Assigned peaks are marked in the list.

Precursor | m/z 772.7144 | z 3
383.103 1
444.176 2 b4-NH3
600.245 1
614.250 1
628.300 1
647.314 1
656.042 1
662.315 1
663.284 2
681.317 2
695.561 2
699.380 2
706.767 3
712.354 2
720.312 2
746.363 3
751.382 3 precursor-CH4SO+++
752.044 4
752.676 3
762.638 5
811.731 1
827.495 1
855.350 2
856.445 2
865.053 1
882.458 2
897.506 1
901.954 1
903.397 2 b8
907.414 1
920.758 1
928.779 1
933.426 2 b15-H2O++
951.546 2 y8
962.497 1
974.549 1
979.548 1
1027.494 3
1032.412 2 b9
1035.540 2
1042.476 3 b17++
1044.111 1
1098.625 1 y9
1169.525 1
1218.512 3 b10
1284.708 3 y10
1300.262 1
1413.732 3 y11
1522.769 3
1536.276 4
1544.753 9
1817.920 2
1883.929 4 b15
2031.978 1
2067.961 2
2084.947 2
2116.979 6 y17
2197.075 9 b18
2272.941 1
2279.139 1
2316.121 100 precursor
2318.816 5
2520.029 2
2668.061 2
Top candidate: AKNM[Oxidation]QNAEEWFKSRFTVLT
Reliability: 90%
Elemental formula: C103H158N28O31S
Precursor mass error: -6.7 ppm
Matched intensity: 59%
Bonds covered: 8 of 18
Protein match: Neurofilament light polypeptide (Nefl, P19527)
Location: 271-289
Order not fixed by the main ion series: A1-K2, N3-E8, K12-F15, T16-V17

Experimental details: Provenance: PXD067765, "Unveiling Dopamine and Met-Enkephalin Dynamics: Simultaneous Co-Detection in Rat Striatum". Species sampled: Rattus norvegicus. Fast-scan cyclic voltammetry at carbon microelectrodes was used to co-detect dopamine and met-enkephalin release in rat striatal slices under electrical stimulation of varying parameters. Peptides released from slices were captured on C18 microbeads and analysed by mass spectrometry to validate the enkephalin signals. Conditions of this sample: material: striatal slice releasate; extract: C18 microbead capture. The peptides were not produced by a protease digestion step. These spectra were measured on timsTOF Pro 2.